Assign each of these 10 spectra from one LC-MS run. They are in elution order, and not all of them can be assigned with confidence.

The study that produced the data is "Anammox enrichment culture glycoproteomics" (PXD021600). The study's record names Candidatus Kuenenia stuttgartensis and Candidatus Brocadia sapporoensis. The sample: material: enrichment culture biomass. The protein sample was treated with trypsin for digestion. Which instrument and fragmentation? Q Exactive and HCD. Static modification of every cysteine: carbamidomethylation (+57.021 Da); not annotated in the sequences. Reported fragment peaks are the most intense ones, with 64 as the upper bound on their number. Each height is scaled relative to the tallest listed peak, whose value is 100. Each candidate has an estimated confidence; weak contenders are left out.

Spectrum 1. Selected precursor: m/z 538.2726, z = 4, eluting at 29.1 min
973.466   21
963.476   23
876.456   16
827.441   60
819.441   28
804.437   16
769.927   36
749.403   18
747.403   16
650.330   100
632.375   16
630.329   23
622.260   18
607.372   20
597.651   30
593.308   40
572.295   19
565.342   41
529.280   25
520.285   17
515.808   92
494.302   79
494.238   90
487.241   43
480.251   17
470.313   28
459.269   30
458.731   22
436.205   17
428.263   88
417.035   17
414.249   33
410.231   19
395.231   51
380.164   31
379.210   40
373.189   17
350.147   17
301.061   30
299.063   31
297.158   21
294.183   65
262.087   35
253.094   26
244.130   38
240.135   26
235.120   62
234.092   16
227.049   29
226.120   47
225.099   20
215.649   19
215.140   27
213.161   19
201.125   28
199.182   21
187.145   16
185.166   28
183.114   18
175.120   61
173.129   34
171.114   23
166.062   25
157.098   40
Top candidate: TCPHDSANHVILSGTEVRR selected as M+1
Match confidence: 99%
Cleavages seen: 10 of 18
Species: Kuenenia stuttgartiensis
Residues the ladder does not order: T1-C2, S6-H9, S13-E16, V17-R18
Labelled peaks: 175.120 (y1), 215.649 (y3 2+), 804.437 (y7), 459.269 (y8 2+), 515.808 (y9 2+), 565.342 (y10 2+), 769.927 (y14 2+), 827.441 (y15 2+), 597.651 (y16 3+), 262.087 (b2), 234.092 (a2), 350.147 (internal-PHD), 622.260 (internal-PHDSAN)

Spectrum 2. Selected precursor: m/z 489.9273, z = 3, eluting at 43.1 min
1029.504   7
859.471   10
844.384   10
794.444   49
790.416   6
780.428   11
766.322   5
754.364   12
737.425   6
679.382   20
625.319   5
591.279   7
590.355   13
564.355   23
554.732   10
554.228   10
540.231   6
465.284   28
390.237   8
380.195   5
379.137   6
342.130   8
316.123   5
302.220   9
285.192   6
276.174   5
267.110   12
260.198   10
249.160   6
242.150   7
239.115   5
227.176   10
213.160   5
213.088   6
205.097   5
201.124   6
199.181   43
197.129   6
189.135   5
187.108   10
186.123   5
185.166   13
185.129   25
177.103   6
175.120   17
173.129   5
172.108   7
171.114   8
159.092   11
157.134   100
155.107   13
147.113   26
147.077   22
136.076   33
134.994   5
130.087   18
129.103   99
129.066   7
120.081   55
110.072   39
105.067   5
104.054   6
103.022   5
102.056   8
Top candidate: FKGGNSPTDVYLR(+14.02)
Match confidence: 90%
Cleavages seen: 7 of 12
Species: Kuenenia stuttgartiensis
Residues the ladder does not order: F1-K2, G3-P7
Labelled peaks: 189.135 (y1), 302.220 (y2), 465.284 (y3), 564.355 (y4), 679.382 (y5), 780.428 (y6), 276.174 (b2), 172.108 (y1-NH3), 285.192 (y2-NH3), 859.471 (y7-H2O), 120.081 (F immonium), 136.076 (Y immonium)

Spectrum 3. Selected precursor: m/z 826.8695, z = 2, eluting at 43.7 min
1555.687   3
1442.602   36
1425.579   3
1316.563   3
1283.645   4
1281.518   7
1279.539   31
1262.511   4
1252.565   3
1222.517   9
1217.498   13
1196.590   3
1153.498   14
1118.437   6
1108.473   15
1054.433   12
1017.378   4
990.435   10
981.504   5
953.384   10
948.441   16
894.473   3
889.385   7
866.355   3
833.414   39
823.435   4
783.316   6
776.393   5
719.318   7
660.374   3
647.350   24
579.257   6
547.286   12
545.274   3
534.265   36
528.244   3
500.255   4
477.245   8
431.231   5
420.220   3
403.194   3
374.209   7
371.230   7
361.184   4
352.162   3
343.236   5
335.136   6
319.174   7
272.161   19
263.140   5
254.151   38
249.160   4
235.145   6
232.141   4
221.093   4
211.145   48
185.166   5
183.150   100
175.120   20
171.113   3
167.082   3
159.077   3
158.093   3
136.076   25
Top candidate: PIYGNCDGEIGGTSGR
Match confidence: 99%
Cleavages seen: 15 of 15
Species: Kuenenia stuttgartiensis
Residues the ladder does not order: none
Labelled peaks: 175.120 (y1), 232.141 (y2), 319.174 (y3), 420.220 (y4), 477.245 (y5), 534.265 (y6), 647.350 (y7), 776.393 (y8), 833.414 (y9), 948.441 (y10), 1108.473 (y11), 1222.517 (y12), 1279.539 (y13), 1442.602 (y14), 1555.687 (y15), 211.145 (b2), 374.209 (b3), 431.231 (b4), 545.274 (b5), 158.093 (y1-NH3), 403.194 (y4-NH3), 1262.511 (y13-NH3), 1425.579 (y14-NH3), 528.244 (b5-NH3), 1316.563 (b13-H2O), 183.150 (a2), 159.077 (internal-GT), 171.113 (internal-IG), 221.093 (internal-YG), 335.136 (internal-YGN), 136.076 (Y immonium)

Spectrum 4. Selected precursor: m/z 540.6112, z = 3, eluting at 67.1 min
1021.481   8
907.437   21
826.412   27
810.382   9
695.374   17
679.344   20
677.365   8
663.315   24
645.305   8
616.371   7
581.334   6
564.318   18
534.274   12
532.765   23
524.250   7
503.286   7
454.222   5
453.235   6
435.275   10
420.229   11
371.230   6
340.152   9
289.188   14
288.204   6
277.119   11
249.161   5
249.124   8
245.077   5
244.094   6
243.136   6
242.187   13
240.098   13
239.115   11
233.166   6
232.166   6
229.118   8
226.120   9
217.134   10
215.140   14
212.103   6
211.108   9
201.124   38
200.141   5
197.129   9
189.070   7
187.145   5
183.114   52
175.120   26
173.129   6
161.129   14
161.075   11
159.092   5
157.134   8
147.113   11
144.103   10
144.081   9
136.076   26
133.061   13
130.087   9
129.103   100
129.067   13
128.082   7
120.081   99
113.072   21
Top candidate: none found

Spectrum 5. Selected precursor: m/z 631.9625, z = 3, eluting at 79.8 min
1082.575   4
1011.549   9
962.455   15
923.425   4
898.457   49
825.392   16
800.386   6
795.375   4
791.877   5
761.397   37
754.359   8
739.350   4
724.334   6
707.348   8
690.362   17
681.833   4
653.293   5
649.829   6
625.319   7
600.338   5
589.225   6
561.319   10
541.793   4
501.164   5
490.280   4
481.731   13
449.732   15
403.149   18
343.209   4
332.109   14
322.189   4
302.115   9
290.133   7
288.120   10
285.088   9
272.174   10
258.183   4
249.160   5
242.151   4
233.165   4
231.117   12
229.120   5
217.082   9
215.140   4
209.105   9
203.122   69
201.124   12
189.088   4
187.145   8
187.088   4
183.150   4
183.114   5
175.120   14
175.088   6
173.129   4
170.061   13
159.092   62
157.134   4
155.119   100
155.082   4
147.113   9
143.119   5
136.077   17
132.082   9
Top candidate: VMWDTDAIHAE(+14.02)AFAM(+15.99)R
Match confidence: 25%
Also possible: VMWDTDAIHAEAFAM(+15.99)R(+14.02) [5%]
Positional isomers that this scan does not fully resolve.
Labelled peaks, assuming the first: 175.120 (y1), 754.359 (y6), 825.392 (y7), 962.455 (y8), 481.731 (y8 2+), 681.833 (y12 2+), 739.350 (y13 2+), 231.117 (b2), 690.362 (y6-CH4SO), 761.397 (y7-CH4SO), 898.457 (y8-CH4SO), 449.732 (y8-CH4SO 2+), 1082.575 (y10-CH4SO), 649.829 (y12-CH4SO 2+), 707.348 (y13-CH4SO 2+), 203.122 (a2), 288.120 (internal-TDA), 322.189 (internal-AIH), 332.109 (internal-DTD), 403.149 (internal-DTDA), 159.092 (W immonium)

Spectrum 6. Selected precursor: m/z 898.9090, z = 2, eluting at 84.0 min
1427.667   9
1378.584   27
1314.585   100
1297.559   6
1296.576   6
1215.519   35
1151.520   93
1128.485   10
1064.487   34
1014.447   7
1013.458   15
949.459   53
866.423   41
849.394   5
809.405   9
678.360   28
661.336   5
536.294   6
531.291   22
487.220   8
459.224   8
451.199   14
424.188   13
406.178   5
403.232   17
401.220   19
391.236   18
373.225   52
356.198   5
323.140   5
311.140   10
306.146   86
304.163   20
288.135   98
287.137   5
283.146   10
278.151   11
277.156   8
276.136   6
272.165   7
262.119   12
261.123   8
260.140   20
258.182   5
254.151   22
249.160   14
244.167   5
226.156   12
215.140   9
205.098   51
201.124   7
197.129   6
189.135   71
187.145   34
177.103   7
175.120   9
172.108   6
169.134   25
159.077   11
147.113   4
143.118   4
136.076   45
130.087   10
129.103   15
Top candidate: FGTIYSDM(+15.99)GMFQVDR(+14.02)
Match confidence: 85%
Also possible: FGTIYSDM(+15.99)GMFQVD(+14.02)R [5%]
Positional isomers that this scan does not fully resolve.
Cleavages seen: 13 of 14
Residues the ladder does not order: F1-G2
Labelled peaks, assuming the first: 189.135 (y1), 304.163 (y2), 403.232 (y3), 531.291 (y4), 678.360 (y5), 809.405 (y6), 866.423 (y7), 1013.458 (y8), 1128.485 (y9), 1215.519 (y10), 1378.584 (y11), 205.098 (b2), 306.146 (b3), 172.108 (y1-NH3), 287.137 (y2-NH3), 661.336 (y5-NH3), 849.394 (y7-NH3), 949.459 (y8-CH4SO), 1064.487 (y9-CH4SO), 1151.520 (y10-CH4SO), 1314.585 (y11-CH4SO), 1427.667 (y12-CH4SO), 288.135 (b3-H2O), 401.220 (b4-H2O), 177.103 (a2), 278.151 (a3), 159.077 (internal-GT), 187.145 (internal-TI-CO), 197.129 (internal-TI-H2O), 215.140 (internal-TI), 249.160 (internal-IY-CO), 276.136 (internal-FQ), 277.156 (internal-IY), 136.076 (Y immonium)

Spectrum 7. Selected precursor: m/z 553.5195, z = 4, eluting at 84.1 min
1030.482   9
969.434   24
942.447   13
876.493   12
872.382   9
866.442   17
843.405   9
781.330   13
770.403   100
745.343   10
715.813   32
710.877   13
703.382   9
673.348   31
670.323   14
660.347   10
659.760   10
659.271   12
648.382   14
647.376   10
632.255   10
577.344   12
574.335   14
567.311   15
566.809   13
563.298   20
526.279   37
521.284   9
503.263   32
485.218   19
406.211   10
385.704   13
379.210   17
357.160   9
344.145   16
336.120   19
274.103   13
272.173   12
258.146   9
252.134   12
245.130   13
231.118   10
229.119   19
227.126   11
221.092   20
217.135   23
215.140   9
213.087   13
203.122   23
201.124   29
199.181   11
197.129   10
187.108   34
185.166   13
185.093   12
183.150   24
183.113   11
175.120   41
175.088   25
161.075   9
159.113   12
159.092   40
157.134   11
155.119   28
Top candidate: N(+0.98)GLTMHFDIIVPDDQTHEK
Match confidence: 40%
Labelled peaks: 872.382 (y7), 969.434 (y8), 485.218 (y8 2+), 1030.482 (b9), 258.146 (a3)

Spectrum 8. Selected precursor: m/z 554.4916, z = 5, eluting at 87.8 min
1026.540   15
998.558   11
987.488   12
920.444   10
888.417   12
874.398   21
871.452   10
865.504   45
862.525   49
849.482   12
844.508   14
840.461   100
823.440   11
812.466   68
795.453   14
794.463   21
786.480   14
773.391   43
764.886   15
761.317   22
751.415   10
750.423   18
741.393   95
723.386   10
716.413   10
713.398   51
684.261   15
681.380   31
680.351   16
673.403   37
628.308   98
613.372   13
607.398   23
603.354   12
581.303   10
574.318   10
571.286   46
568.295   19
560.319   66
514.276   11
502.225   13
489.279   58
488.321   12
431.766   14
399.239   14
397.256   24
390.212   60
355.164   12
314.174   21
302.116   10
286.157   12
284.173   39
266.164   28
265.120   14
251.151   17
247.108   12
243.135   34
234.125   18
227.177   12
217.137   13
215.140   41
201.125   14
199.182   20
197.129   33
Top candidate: RLEGDGLVWPVWDMNHPGTPILHK selected as M+1
Match confidence: 99%
Cleavages seen: 12 of 23
Residues the ladder does not order: R1-E3, G4-D5, P10-V11, D13-H16, P17-T19, P20-I21, H23-K24
Labelled peaks: 284.173 (y2), 397.256 (y3), 607.398 (y5), 862.525 (y8), 431.766 (y8 2+), 680.351 (y12 2+), 773.391 (y13 2+), 871.452 (y15 2+), 581.303 (y15 3+), 399.239 (b3), 571.286 (b5), 628.308 (b6), 741.393 (b7), 840.461 (b8), 1026.540 (b9), 266.164 (y2-H2O), 844.508 (y8-H2O), 764.886 (y13-NH3 2+), 723.386 (b7-H2O), 823.440 (b8-NH3), 713.398 (a7), 812.466 (a8)

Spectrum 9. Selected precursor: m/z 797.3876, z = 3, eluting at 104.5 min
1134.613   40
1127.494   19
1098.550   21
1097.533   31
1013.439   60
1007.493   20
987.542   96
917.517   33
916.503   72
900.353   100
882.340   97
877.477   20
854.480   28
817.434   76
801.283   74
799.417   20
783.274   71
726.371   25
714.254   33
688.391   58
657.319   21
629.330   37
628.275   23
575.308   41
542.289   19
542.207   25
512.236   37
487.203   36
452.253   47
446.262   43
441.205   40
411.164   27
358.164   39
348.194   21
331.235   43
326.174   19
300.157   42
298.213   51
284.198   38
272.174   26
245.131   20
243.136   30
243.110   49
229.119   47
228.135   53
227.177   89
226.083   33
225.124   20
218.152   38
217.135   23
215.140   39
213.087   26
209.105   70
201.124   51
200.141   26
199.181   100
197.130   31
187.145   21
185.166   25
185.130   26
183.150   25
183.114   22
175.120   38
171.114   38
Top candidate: AHSDMGDSVLNQFAVELEDIAK selected as M+1
Match confidence: 99%
Cleavages seen: 17 of 21
Residues the ladder does not order: A1-H2, S3-D4, G6-D7, A21-K22
Labelled peaks: 218.152 (y2), 331.235 (y3), 446.262 (y4), 575.308 (y5), 688.391 (y6), 817.434 (y7), 916.503 (y8), 987.542 (y9), 1134.613 (y10), 209.105 (b2), 411.164 (b4), 542.207 (b5), 714.254 (b7), 801.283 (b8), 900.353 (b9), 1013.439 (b10), 1127.494 (b11), 628.275 (b12 2+), 200.141 (y2-H2O), 201.124 (y2-NH3), 799.417 (y7-H2O), 783.274 (b8-H2O), 882.340 (b9-H2O), 171.114 (internal-AV), 185.130 (internal-IA), 215.140 (internal-EL-CO), 225.124 (internal-EL-H2O), 228.135 (internal-LN), 229.119 (internal-VE), 243.110 (internal-NQ), 243.136 (internal-EL), 300.157 (internal-AVE), 358.164 (internal-LED), 487.203 (internal-ELED)

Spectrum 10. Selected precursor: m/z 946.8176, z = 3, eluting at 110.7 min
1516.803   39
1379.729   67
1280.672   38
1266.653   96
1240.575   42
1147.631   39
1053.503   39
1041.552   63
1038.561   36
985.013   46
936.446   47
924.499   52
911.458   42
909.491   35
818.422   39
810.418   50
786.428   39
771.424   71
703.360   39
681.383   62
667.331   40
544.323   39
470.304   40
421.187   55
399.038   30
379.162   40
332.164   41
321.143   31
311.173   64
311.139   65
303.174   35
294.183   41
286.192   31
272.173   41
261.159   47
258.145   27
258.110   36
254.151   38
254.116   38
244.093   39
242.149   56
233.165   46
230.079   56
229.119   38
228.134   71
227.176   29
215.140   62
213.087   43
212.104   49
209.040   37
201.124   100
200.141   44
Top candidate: AGLNDDAVLFFSAHIELDVEHAANIR selected as M+1
Match confidence: 85%
Cleavages seen: 11 of 25
Species: Kuenenia stuttgartiensis
Residues the ladder does not order: A1-L3, N4-V8, F11-A13, E16-D18, A22-R26
Labelled peaks: 544.323 (y5), 681.383 (y6), 810.418 (y7), 909.491 (y8), 1266.653 (y11), 1379.729 (y12), 1516.803 (y13), 911.458 (y16 2+), 985.013 (y17 2+), 1041.552 (y18 2+), 242.149 (b3)